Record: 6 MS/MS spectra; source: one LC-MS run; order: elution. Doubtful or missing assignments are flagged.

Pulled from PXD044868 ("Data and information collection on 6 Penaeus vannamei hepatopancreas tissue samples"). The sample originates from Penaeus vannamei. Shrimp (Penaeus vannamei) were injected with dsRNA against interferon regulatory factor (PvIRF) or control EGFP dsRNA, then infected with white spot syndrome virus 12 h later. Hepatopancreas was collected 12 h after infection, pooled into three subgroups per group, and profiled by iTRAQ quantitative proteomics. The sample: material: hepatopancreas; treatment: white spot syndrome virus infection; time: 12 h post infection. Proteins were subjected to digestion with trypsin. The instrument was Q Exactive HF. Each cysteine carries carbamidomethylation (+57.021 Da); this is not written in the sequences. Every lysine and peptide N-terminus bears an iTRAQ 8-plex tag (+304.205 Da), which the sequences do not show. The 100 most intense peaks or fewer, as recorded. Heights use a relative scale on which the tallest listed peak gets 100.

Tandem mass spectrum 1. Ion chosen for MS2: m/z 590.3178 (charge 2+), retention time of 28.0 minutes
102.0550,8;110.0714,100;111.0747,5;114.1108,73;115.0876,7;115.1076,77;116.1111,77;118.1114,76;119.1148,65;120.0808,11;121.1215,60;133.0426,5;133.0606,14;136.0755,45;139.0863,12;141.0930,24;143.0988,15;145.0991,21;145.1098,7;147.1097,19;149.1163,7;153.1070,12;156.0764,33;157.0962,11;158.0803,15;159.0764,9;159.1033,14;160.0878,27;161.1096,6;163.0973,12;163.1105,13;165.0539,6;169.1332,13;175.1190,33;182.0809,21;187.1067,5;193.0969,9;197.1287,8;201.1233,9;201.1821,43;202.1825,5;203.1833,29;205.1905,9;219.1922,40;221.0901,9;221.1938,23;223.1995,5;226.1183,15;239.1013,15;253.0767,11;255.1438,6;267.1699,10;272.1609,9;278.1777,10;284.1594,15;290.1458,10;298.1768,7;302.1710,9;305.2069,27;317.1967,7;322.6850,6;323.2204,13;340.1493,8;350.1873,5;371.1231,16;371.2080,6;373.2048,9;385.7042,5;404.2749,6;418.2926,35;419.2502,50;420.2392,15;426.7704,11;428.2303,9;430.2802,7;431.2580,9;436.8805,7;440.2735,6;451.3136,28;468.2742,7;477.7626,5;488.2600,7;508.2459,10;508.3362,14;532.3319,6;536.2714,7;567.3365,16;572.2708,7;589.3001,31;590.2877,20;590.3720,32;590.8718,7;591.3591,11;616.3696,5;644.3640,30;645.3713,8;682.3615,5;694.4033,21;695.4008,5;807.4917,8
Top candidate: NPQPVTGY (confidence 45%)
Interpreted peaks:
114.11: reporter
115.11: reporter
116.11: reporter
118.11: reporter
119.11: reporter
121.12: reporter
136.08: imm Y
182.08: y(1)
221.09: y(2)-H2O
239.10: y(2)
340.15: y(3)
419.25: b(1)
536.27: y(5)
616.37: a(3)
644.36: b(3)
645.37: b(3) 13C

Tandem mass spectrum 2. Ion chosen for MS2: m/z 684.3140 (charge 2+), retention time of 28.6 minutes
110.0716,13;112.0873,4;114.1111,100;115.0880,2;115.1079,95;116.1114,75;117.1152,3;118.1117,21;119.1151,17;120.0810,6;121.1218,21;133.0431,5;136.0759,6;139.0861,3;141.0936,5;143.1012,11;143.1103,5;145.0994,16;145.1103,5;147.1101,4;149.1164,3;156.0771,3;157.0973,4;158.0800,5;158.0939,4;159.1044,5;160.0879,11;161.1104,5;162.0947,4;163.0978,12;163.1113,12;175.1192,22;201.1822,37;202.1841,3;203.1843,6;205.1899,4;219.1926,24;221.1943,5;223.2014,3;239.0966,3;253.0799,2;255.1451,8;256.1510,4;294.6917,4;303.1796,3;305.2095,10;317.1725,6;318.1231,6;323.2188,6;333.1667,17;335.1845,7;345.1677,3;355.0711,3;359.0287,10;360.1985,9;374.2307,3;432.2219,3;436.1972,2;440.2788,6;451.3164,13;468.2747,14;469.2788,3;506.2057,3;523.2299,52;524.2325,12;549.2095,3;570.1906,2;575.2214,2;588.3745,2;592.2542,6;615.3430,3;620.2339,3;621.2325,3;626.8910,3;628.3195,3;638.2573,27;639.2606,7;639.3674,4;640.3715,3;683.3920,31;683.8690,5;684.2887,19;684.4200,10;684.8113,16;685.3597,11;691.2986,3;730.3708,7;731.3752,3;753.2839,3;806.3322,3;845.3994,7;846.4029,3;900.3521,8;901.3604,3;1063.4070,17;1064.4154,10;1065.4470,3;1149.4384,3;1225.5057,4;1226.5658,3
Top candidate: YFDN[Deamidated]STCR (confidence 99%)
Calculated monoisotopic mass: 1366.6130 Da; Explained intensity: 52%
Interpreted peaks:
112.09: imm R-NH3
114.11: reporter
115.11: reporter
116.11: reporter
117.12: reporter
118.11: reporter
119.12: reporter
121.12: reporter
133.04: imm C(cam)
136.08: imm Y
158.09: y(1)-NH3
175.12: y(1)
318.12: y(2)-NH3
436.20: y(3)
440.28: a(1)
468.27: b(1)
469.28: b(1) 13C
506.21: y(4)-NH3
523.23: y(4)
524.23: y(4) 13C
615.34: b(2)
638.26: y(5)
639.26: y(5) 13C
730.37: b(3)
731.38: b(3) 13C
753.28: y(6)
845.40: b(4)
846.40: b(4) 13C
900.35: y(7)
901.36: y(7) 13C

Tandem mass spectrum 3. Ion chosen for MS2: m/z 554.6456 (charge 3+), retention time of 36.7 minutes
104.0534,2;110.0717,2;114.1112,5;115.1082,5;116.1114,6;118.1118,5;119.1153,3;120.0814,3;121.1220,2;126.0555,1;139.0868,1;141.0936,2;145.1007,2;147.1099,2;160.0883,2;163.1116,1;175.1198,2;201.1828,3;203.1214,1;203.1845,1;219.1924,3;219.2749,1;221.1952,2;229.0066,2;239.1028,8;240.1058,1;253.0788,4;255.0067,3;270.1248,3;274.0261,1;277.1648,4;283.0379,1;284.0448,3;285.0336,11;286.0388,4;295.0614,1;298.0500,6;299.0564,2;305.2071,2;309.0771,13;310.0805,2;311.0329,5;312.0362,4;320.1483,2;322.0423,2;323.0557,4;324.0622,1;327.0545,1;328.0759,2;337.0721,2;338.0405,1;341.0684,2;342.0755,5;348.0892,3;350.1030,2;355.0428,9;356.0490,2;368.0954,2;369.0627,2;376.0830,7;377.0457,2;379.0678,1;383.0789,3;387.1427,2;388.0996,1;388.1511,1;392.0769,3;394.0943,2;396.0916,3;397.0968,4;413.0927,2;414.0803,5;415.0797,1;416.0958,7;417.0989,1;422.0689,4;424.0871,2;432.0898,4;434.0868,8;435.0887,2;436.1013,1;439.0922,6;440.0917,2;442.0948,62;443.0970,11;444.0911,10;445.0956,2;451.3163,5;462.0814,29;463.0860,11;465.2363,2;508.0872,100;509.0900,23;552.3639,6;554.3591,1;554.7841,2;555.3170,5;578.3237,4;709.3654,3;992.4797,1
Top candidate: CLMVDSVTK picked at isotope +1 (confidence 45%)
Interpreted peaks:
104.05: imm M
114.11: reporter
115.11: reporter
116.11: reporter
118.11: reporter
119.12: reporter
121.12: reporter
451.32: y(1)
465.24: b(1)
552.36: y(2)
578.32: b(2)
709.37: b(3)
992.48: b(6)-H2O

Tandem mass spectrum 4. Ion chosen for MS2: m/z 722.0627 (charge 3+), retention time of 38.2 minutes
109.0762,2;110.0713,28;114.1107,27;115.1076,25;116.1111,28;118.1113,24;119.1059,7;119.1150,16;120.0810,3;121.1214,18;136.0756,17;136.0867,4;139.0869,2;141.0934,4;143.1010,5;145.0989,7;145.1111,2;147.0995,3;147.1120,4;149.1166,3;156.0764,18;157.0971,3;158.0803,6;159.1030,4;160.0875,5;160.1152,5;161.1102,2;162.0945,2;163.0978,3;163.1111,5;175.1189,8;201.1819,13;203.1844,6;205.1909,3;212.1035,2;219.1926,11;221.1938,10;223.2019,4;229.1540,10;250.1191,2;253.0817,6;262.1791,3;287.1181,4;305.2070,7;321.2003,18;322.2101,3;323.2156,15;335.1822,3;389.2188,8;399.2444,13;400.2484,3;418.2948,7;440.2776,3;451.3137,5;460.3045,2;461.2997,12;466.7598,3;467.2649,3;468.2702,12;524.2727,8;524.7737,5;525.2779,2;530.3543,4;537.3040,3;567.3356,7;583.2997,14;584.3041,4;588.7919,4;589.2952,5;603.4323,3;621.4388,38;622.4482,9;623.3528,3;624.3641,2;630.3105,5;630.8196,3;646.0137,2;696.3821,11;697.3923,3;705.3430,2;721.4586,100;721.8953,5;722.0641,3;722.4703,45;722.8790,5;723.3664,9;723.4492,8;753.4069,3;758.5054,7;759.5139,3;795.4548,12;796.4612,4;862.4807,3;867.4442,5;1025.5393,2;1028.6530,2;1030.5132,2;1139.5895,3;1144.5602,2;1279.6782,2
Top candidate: YDLVHDETEPKPI (confidence 99%)
Calculated monoisotopic mass: 2163.1673 Da; Explained intensity: 36%; Organism: Penaeus vannamei; Termini: one end was not made by the enzyme
Interpreted peaks:
110.07: imm H
114.11: reporter
115.11: reporter
116.11: reporter
118.11: reporter
119.11: reporter
119.12: reporter
121.12: reporter
136.08: imm Y
229.15: y(2)
440.28: a(1)
466.76: b(5)++
467.26: b(5)++ 13C
468.27: b(1)
524.27: b(6)++
524.77: b(6)++ 13C
525.28: b(6)++ 13C2
583.30: b(2)
584.30: b(2) 13C
588.79: b(7)++
589.30: b(7)++ 13C
630.31: b(8)-H2O++
696.38: b(3)
722.06: precursor+++
758.51: y(4)
759.51: y(4) 13C
795.45: b(4)
796.46: b(4) 13C

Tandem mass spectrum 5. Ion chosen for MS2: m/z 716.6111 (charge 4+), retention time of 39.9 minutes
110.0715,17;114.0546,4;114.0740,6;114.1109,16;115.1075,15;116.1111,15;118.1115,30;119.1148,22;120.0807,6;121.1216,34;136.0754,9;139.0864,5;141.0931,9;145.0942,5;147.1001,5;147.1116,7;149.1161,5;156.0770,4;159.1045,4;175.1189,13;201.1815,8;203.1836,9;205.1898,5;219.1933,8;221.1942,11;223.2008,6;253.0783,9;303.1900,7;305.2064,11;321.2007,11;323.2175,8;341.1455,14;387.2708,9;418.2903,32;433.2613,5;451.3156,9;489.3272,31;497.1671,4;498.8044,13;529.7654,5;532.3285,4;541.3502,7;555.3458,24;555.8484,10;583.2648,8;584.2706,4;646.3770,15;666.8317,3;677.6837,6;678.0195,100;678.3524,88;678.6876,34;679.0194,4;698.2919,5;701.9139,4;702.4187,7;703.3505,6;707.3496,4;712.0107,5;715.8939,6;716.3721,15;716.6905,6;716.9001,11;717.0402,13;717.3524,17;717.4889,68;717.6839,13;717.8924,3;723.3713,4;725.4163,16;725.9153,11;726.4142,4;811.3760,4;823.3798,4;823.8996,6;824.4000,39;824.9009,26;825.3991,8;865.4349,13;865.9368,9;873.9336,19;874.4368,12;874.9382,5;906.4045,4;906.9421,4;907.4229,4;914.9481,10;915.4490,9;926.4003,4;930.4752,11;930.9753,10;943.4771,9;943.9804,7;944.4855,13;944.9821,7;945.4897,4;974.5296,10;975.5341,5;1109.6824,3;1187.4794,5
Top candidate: KAMGIPQDVQTCDIDYMNR (confidence 90%)
Calculated monoisotopic mass: 2862.4288 Da; Explained intensity: 22%; Organism: Penaeus vannamei; Termini: one end was not made by the enzyme
Interpreted peaks:
114.11: reporter
115.11: reporter
116.11: reporter
118.11: reporter
119.11: reporter
121.12: reporter
136.08: imm Y
175.12: y(1)
498.80: b(4)++
555.35: b(5)++
555.85: b(5)++ 13C
583.26: y(4)
584.27: y(4) 13C
698.29: y(5)
725.42: b(8)++
725.92: b(8)++ 13C
726.41: b(8)++ 13C2
811.38: y(6)
926.40: y(7)
1109.68: b(5)
1187.48: y(9)

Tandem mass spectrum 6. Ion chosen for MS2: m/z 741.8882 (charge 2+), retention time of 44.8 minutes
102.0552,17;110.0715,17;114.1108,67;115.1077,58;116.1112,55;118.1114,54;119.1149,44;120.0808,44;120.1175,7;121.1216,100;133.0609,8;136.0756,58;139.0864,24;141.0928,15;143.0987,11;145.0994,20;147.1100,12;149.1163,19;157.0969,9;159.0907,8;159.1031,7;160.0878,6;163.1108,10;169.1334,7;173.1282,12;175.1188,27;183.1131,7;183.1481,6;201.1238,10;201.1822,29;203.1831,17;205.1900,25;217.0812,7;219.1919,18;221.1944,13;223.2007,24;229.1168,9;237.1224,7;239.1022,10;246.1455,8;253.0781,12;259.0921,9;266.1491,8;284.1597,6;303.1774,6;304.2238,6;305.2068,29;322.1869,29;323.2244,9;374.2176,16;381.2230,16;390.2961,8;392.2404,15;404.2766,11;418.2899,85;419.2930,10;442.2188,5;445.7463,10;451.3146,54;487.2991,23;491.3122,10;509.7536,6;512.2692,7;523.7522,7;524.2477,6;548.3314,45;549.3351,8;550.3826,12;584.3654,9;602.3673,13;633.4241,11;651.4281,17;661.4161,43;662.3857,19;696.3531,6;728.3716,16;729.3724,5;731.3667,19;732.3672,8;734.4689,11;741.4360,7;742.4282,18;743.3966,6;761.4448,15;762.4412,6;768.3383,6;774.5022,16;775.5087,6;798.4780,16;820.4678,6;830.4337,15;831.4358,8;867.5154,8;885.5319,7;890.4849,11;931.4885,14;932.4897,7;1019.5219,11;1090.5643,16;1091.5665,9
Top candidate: TAANVEEAFIN (confidence 90%)
Calculated monoisotopic mass: 1481.7669 Da; Explained intensity: 32%; Organism: Penaeus vannamei; Termini: one end was not made by the enzyme
Interpreted peaks:
102.06: imm E
114.11: reporter
115.11: reporter
116.11: reporter
118.11: reporter
119.11: reporter
120.12: reporter
121.12: reporter
133.06: y(1)
229.12: y(2)-NH3
246.15: y(2)
548.33: b(3)
549.34: b(3) 13C
662.39: b(4)
761.44: b(5)
762.44: b(5) 13C
890.48: b(6)
1019.52: b(7)
1090.56: b(8)
1091.57: b(8) 13C